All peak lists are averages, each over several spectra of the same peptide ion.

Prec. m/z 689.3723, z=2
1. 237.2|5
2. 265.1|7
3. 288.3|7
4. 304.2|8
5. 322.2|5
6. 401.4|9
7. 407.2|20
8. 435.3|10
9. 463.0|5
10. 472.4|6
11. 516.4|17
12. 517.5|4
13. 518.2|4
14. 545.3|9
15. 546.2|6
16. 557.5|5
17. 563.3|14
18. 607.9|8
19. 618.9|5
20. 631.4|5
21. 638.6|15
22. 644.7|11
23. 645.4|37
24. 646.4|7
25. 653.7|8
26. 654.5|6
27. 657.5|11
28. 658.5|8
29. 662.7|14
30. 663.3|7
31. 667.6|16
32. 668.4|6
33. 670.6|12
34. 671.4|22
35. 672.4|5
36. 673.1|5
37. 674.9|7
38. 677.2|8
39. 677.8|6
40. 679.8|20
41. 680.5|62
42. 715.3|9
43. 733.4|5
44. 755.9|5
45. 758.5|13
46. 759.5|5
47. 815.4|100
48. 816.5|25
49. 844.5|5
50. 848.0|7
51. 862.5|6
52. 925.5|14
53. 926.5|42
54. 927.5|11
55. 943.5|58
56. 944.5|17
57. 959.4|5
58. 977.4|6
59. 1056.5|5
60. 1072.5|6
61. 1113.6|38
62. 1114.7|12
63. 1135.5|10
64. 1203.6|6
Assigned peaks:
y2 +LR: 288.3
y3 +I: 401.4
y4 +D: 516.4
y5 +E: 645.4
y6 +L: 758.5
y7 +G: 815.4
y8 +Q: 943.5
y8^2+: 472.4
y9 +I: 1056.5
y10 +G: 1113.6
y10^2+: 557.5
y11^2+ +T: 607.9
b2 +YT: 265.1
b3 +G: 322.2
b4 +I: 435.3
b5 +Q: 563.3
b7 +GL: 733.4
b8 +E: 862.5
b9 +D: 977.4
b11 +IL: 1203.6
y8-H2O: 925.5
y8-NH3: 926.5
b3-H2O: 304.2
b5-H2O: 545.3
b8-H2O: 844.5
b9-H2O: 959.4
b10-H2O: 1072.5
a2: 237.2
a4: 407.2
precursor-H2O^2+: 680.5
y4 13C: 517.5
y5 13C: 646.4
y6 13C: 759.5
y7 13C: 816.5
y8-NH3 13C: 927.5
y8 13C: 944.5
y10 13C: 1114.7
Peptide call: YTGIQGLEDILR (99%)
Elemental formula: C61H100N16O20; Matched intensity: 72%; Bonds covered: 11 of 11; Organism: Schizosaccharomyces pombe; Residues the ladder does not order: none

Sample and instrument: Organism(s): Schizosaccharomyces pombe. Fragmented by CID. Low-resolution MS/MS; allow 0.5 m/z on fragment masses.